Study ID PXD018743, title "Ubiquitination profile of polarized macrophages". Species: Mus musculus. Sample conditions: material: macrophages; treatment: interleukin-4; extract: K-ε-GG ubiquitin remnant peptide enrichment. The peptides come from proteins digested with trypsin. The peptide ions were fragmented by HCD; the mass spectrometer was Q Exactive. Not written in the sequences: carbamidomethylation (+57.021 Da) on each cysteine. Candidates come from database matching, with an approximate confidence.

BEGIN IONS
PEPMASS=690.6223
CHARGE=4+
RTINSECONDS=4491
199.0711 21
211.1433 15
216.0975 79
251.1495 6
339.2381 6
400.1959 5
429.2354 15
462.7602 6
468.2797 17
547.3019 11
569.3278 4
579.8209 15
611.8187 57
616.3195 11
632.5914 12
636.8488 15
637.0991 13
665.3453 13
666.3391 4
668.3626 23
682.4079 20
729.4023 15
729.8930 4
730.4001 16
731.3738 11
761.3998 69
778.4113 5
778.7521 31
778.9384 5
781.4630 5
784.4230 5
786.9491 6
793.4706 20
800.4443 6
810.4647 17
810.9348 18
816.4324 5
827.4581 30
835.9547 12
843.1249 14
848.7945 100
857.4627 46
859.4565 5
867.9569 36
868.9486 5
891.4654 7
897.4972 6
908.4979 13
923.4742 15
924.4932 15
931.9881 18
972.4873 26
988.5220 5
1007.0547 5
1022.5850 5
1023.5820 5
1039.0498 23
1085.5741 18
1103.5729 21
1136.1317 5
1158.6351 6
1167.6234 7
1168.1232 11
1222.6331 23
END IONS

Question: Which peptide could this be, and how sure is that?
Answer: TNPLKETLQNVWIHLDGPGVM[Oxidation]RPK (95%)

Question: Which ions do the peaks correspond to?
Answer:
mz,ion
199.0711,b2-NH3
211.1433,PL internal
216.0975,b2
251.1495,IH internal
339.2381,PLK internal
400.1959,NVW internal
429.2354,y8²⁺
468.2797,PLKE internal
547.3019,y4
569.3278,PLKET internal
579.8209,y11-CH4SO²⁺
611.8187,y11²⁺
636.8488,y22⁴⁺
637.0991,y22⁴⁺+i
666.3391,b6-NH3
668.3626,y12²⁺
682.4079,PLKETL internal
729.4023,y13-CH4SO²⁺
761.3998,y13²⁺
778.7521,y20³⁺
778.9384,y14-CH4SO²⁺
784.4230,b7
793.4706,y8-CH4SO
800.4443,y7
810.9348,y14²⁺
816.4324,y21³⁺
835.9547,y15-CH4SO²⁺
848.7945,y22³⁺
857.4627,y8
867.9569,y15²⁺
897.4972,b8
908.4979,y9-CH4SO
923.4742,y16-NH3²⁺
931.9881,y16²⁺
972.4873,y9
988.5220,y17²⁺
1007.0547,y18-CH4SO²⁺
1039.0498,y18²⁺
1085.5741,y10
1103.5729,y19²⁺
1158.6351,y11-CH4SO
1167.6234,y20²⁺
1168.1232,y20²⁺+i
1222.6331,y11